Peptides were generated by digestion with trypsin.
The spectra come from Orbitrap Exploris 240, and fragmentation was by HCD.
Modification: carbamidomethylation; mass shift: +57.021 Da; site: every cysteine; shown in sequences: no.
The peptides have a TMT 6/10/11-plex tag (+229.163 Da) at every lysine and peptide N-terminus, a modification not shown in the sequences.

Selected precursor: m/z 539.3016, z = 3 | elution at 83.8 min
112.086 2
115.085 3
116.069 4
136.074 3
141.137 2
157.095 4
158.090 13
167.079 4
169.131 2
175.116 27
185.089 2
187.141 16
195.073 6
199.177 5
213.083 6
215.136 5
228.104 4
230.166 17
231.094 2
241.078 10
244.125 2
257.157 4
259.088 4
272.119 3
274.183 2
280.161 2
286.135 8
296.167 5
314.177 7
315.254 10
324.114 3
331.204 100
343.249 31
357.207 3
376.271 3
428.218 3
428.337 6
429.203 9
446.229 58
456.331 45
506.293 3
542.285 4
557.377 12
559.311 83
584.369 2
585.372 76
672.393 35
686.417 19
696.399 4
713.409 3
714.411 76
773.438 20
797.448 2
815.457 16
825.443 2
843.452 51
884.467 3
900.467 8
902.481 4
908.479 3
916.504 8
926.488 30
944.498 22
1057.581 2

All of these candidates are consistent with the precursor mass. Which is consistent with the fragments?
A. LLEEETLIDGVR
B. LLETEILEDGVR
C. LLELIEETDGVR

Result: A, LLEEETLIDGVR.

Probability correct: 99%
Interpreted peaks:
175.116 y1
274.183 y2
331.204 y3
446.229 y4
559.311 y5
280.161 y5++
672.393 y6
773.438 y7
902.481 y8
343.249 b1
456.331 b2
585.372 b3
714.411 b4
843.452 b5
944.498 b6
1057.581 b7
158.090 y1-NH3
257.157 y2-NH3
314.177 y3-NH3
428.218 y4-H2O
429.203 y4-NH3
542.285 y5-NH3
884.467 y8-H2O
696.399 b4-H2O
825.443 b5-H2O
926.488 b6-H2O
315.254 a1
428.337 a2
557.377 a3
686.417 a4
815.457 a5
916.504 a6
157.095 internal-GV
187.141 internal-TL-CO
213.083 internal-ET-H2O
215.136 internal-TL
231.094 internal-ET
241.078 internal-EE-H2O
259.088 internal-EE
272.119 internal-DGV
286.135 internal-IDG
112.086 Imm-R-NH3
230.166 cleaved tag